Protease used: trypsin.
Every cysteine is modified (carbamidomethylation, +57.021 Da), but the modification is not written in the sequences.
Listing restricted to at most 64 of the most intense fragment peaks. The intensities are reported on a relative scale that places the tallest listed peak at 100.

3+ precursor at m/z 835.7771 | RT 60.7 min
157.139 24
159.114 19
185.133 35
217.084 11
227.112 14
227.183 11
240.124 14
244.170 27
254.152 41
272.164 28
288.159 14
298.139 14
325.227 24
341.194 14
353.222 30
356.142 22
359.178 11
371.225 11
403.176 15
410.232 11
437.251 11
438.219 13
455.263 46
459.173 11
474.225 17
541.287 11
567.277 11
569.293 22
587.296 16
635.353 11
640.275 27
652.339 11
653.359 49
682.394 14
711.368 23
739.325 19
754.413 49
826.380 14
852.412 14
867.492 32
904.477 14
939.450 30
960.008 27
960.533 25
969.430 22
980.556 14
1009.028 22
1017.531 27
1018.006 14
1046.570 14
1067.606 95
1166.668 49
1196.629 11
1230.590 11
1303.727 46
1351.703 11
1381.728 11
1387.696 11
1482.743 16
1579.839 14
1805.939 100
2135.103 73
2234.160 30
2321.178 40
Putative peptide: IASVTDIPEEFHVSLLTPTPNPK
Probability correct: 0.99
Error: -2.7 ppm; Stretches of unproven order: P8-E9, E10-F11, S14-L15, P18-T19, P20-N21, P22-K23
Assigned peaks: 1805.939 y16, 1067.606 y10, 2135.103 y19, 653.359 y6, 754.413 y7, 1166.668 y11, 1303.727 y12, 455.263 y4, 254.152 b3-H2O, 2321.178 y21, 867.492 y8, 353.222 b4-H2O, 2234.160 y20, 272.164 b3, 640.275 internal-PEEFH, 244.170 y2, 960.008 y17^2, 1017.531 y18^2, 1009.028 y18-NH3^2, 569.293 b6-H2O, 356.142 internal-PEE, 587.296 b6, 1579.839 y14, 371.225 b4, 437.251 y4-H2O, 635.353 y6-H2O, 1196.629 y22^2